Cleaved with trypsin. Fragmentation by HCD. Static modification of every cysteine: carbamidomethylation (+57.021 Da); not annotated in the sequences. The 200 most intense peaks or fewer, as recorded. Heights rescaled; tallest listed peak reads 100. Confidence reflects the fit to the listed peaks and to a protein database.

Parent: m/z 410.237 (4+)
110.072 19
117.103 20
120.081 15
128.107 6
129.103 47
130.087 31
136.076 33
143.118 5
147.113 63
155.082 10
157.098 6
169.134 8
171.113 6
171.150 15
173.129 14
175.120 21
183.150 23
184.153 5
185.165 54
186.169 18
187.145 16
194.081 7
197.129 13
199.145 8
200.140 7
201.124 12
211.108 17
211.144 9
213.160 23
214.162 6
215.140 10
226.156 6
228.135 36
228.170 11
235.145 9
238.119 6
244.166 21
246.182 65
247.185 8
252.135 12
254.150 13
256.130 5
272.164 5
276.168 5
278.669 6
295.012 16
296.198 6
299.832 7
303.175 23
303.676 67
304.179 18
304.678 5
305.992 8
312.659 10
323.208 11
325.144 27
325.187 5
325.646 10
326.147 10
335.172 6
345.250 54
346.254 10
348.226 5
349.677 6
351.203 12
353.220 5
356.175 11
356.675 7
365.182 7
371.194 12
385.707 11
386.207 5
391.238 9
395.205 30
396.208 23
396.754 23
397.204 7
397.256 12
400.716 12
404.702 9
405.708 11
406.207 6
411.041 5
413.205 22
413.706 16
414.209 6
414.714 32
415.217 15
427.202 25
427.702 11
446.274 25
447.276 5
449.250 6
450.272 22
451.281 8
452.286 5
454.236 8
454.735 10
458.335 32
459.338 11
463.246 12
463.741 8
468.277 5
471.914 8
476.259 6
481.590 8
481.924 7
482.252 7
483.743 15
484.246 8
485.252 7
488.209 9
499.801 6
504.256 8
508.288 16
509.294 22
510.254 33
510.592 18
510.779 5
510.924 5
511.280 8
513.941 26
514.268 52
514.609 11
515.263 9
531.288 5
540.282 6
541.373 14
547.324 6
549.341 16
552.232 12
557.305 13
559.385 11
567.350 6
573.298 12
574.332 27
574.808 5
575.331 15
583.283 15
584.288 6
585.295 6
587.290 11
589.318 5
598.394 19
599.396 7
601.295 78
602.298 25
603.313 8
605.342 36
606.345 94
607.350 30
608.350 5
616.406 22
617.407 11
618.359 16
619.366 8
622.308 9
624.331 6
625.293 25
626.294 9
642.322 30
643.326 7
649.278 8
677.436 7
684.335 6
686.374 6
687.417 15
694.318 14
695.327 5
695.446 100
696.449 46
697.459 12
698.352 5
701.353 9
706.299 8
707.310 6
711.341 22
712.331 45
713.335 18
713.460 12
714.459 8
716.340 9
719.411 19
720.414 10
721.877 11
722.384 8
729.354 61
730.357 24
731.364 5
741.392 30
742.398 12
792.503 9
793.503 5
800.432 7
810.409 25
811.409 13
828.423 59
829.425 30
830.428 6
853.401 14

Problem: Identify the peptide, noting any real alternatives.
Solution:
1. VQLREDSPPGTLVVK - 0.99

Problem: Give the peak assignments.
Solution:
129.103	y(1)-H2O
130.087	y(1)-NH3
147.113	y(1)
173.129	y(3)++
200.140	a(2)
211.108	b(2)-NH3
228.135	b(2)
228.170	y(2)-H2O
238.119	int(PGT-H2O)
246.182	y(2)
247.185	y(2) M+1
252.135	int(PPG)
254.150	int(GTL-H2O)
256.130	int(PGT)
272.164	int(GTL)
323.208	b(3)-H2O
325.187	y(12)++++
345.250	y(3)
346.254	y(3) M+1
348.226	y(7)-H2O++
396.754	y(8)-H2O++
397.256	y(8)-H2O++ M+1
405.708	b(7)-H2O++
406.207	b(7)-H2O++ M+1
414.714	b(7)++
415.217	b(7)++ M+1
454.236	b(8)-H2O++
458.335	y(4)
459.338	y(4) M+1
463.246	b(8)++
488.209	int(REDS)
540.282	b(10)++
541.373	y(5)-H2O
559.385	y(5)
567.350	int(PGTLVV)
598.394	y(6)-H2O
599.396	y(6)-H2O M+1
616.406	y(6)
617.407	y(6) M+1
695.446	y(7)-H2O
696.449	y(7)-H2O M+1
713.460	y(7)
714.459	y(7) M+1
741.392	b(6)
742.398	b(6) M+1
792.503	y(8)-H2O
793.503	y(8)-H2O M+1
800.432	a(7)
810.409	b(7)-H2O
811.409	b(7)-H2O M+1
828.423	b(7)
829.425	b(7) M+1
830.428	b(7) M+2